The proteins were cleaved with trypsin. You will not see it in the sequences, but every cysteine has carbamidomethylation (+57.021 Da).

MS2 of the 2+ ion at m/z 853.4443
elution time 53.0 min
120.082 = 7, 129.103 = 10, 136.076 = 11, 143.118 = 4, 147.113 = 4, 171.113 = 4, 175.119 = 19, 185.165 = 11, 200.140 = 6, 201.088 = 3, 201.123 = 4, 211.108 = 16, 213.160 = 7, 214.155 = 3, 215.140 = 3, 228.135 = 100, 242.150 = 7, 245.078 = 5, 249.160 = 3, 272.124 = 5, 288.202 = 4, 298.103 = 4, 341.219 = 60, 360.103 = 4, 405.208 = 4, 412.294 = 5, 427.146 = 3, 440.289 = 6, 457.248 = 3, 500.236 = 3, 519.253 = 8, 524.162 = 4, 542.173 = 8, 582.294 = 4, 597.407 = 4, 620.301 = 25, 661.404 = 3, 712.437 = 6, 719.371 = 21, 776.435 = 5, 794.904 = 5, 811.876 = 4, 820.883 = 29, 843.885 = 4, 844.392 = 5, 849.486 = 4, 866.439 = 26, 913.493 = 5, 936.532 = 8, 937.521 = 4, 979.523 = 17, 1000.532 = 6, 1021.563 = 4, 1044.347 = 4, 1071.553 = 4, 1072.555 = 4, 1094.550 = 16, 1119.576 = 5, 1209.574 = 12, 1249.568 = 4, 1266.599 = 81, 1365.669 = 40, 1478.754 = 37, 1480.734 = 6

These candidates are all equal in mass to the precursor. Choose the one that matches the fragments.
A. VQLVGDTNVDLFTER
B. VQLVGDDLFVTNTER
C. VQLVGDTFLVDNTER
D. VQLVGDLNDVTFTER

Choice B, VQLVGDDLFVTNTER. Series b and y, matched ions: 10 for A, 15 for B, 11 for C and 10 for D.

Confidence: firm, 99%
Peak annotations:
mz,ion
120.082,F immonium
175.119,y1
185.165,int. LV-CO
200.140,a2
201.123,int. VT
211.108,b2-NH3
213.160,int. LV
214.155,int. QL-CO
228.135,b2
242.150,int. QL
272.124,int. VGD
341.219,b3
405.208,y3
412.294,a4
440.289,b4
519.253,y4
620.301,y5
719.371,y6
794.904,y14-H2O^2
866.439,y7
979.523,y8
1094.550,y9
1209.574,y10
1249.568,y11-NH3
1266.599,y11
1365.669,y12
1478.754,y13